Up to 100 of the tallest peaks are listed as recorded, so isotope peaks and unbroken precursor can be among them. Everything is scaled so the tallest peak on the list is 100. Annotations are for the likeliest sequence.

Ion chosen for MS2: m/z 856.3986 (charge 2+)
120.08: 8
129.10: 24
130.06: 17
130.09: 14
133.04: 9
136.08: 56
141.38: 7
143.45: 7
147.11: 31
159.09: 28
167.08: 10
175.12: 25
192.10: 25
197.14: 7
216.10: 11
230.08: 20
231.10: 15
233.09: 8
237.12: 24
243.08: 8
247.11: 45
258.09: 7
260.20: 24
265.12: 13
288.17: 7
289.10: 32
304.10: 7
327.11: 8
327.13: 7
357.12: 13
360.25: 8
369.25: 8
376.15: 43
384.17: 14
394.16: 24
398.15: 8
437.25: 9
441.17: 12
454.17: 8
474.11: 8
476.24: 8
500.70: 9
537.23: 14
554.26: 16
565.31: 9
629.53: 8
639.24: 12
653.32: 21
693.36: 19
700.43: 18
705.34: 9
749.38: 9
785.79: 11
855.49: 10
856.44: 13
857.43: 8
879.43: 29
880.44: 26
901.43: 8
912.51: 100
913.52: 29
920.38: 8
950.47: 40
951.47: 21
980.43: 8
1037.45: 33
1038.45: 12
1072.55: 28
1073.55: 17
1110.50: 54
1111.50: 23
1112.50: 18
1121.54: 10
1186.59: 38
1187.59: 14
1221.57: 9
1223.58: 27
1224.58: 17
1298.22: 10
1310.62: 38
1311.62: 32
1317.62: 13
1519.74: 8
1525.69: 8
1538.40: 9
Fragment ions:
133.04	immonium C(cam)
136.08	immonium Y
159.09	immonium W
175.12	y1
289.10	internal C[Carbamidomethyl]AG
384.17	b3-18
437.25	y3
565.31	y4
693.36	y5
879.43	y7
880.44	y7 iso1
950.47	y8
951.47	y8 iso1
1110.50	y9
1111.50	y9 iso1
1112.50	y9 iso2
1223.58	y10
1224.58	y10 iso1
1310.62	y11
1311.62	y11 iso1
1525.69	y13
Call: WSQSLC[Carbamidomethyl]AGEQQYVR
Conf.: very high
Other candidates: none close
Modified residues: carbamidomethylation on C6
Molecular formula: C73H110N22O24S
Theoretical neutral mass: 1710.7784 Da
Error: +2.5 ppm
Share of listed intensity explained: 35%
Bonds covered: 10 of 13
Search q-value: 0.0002
Residues whose order the peaks leave open: S2-Q3, G8-E9, Y12-V13
Probably co-isolated: YTEMNC[Carbamidomethyl]PDNNLVIK/2 at m/z 855.89, with y1 147.11, y2 260.20, b2 265.12, b3 394.16, b5 639.24, y6 700.43, y8 912.51, y9 1072.55, y10 1186.59, y11 1317.62

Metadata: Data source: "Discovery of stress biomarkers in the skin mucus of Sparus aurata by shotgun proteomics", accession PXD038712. The sample is from Sparus aurata. Experimental condition: material: skin mucus; treatment: hypoxia. Proteins were proteolysed with trypsin. Mass spectrometer used: Q Exactive.